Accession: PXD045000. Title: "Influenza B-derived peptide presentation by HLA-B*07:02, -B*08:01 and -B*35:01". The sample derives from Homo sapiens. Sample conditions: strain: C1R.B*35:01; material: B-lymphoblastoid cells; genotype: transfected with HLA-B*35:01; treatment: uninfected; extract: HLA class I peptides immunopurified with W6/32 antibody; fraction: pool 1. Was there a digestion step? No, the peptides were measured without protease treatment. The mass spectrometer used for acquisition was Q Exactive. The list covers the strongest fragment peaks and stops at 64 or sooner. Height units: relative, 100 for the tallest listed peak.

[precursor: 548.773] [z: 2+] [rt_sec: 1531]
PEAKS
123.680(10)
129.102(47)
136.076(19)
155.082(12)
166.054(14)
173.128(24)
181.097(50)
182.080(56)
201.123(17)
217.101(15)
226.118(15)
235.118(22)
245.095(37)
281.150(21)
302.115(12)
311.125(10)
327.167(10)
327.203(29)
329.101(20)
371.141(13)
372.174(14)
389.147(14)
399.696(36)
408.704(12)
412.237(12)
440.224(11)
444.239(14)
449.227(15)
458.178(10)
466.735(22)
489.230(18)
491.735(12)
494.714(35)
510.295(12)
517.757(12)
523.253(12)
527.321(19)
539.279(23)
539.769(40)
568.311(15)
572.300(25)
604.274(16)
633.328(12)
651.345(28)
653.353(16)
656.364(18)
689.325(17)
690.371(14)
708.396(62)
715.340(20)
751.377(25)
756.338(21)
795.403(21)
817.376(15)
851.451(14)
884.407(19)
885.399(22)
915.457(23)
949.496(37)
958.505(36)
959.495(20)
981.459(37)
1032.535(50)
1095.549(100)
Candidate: M(ox)PGSPTKTVY, very high
Modifications: oxidation on M1
Elemental formula: C48H77N11O16S
Monoisotopic mass: 1095.5270 Da
Intensity explained: 41%
Protein match: E3 ubiquitin-protein ligase MSL2 (MSL2, Q9HCI7)
Residues: 444-453
Stretches of unproven order: P5-T6
Peak assignments: 136.076 = immonium Y | 181.097 = b2-CH4SO+ | 182.080 = y1+ | 217.101 = a2+ | 245.095 = b2+ | 281.150 = y2+ | 302.115 = b3+ | 327.203 = int. PTK | 371.141 = b4-H2O+ | 389.147 = b4+ | 399.696 = b8-H2O++ | 408.704 = b8++ | 449.227 = b9-H2O++ | 466.735 = y9-NH3++ | 510.295 = y4+ | 523.253 = b6-CH4SO+ | 539.769 = precursor-H2O++ | 568.311 = int. PGSPTK | 651.345 = b7-CH4SO+ | 690.371 = y6-H2O+ | 708.396 = y6+ | 715.340 = b7+ | 915.457 = b9+ | 949.496 = y9+